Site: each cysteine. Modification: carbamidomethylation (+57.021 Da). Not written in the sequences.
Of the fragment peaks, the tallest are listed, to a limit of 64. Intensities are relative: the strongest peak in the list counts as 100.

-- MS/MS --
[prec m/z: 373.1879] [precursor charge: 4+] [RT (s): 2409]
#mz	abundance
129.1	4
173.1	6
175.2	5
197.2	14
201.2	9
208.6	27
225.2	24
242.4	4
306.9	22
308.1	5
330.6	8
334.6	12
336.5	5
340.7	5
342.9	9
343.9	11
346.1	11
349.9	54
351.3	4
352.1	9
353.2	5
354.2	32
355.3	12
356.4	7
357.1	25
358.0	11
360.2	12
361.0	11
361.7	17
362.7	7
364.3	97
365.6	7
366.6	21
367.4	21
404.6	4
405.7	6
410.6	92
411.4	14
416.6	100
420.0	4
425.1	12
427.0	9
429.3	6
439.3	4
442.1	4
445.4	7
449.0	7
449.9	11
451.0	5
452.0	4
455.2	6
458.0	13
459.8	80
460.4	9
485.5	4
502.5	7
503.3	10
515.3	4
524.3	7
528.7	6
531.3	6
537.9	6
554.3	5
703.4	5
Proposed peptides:
1. ELEAESYHDIKR, near certain, 98%
Modified residues: none | Chemical formula: C64H100N18O23 | Monoisotopic mass: 1488.7209 Da | Bonds covered: 6 of 11 | Neutral mass: 1488.722 Da
Interpreted peaks: 175.2 is y1, 208.6 is y3++, 225.2 is b2-H2O, 330.6 is b6++, 349.9 is y8+++, 354.2 is b3-H2O, 459.8 is y7++, 524.3 is y8++, 531.3 is y4, 537.9 is b9++, 554.3 is b5-H2O

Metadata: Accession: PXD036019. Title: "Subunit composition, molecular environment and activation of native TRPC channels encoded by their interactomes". The study covers Mus musculus and Rattus norvegicus. Recorded for this sample: material: brain plasma membrane-enriched fraction; extract: solubilised in ComplexioLyte CL-91. The digestion used trypsin. Expect fragment mass errors of up to 0.5 m/z.